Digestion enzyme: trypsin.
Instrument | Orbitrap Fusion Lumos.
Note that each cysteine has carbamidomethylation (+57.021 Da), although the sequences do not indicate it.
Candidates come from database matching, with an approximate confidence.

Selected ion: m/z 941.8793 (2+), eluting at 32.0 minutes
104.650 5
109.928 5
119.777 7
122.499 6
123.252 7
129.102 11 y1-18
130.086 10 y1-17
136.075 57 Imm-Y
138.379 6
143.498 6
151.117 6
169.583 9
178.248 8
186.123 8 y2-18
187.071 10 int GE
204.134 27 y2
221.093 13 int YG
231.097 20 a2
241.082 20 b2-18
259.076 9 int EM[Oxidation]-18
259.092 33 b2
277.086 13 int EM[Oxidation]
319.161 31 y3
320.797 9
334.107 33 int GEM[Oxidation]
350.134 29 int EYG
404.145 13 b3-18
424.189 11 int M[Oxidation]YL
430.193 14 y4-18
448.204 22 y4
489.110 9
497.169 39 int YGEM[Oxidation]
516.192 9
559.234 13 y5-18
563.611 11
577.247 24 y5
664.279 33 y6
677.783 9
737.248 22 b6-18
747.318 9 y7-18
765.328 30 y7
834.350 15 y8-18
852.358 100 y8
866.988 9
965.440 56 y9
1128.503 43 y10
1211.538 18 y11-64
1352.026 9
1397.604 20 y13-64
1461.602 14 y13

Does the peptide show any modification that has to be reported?
Yes, the peptide is modified: oxidation on M6.

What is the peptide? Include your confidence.
#1 EEYGEM[Oxidation]YLSTSEEDGK | 0.99

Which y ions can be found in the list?
y2, y3, y4, y5, y6, y7, y8, y9, y10 and y13.

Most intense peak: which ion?
For m/z 852.358, the assignment is y8: the last 8 residues (STSEEDGK), charge 1+.

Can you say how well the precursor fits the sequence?
Theoretical m/z = 941.8804, thus error = -1.2 ppm.

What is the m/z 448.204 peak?
The signal at m/z 448.204 is annotated y4: the last 4 residues (EDGK), charge 1+.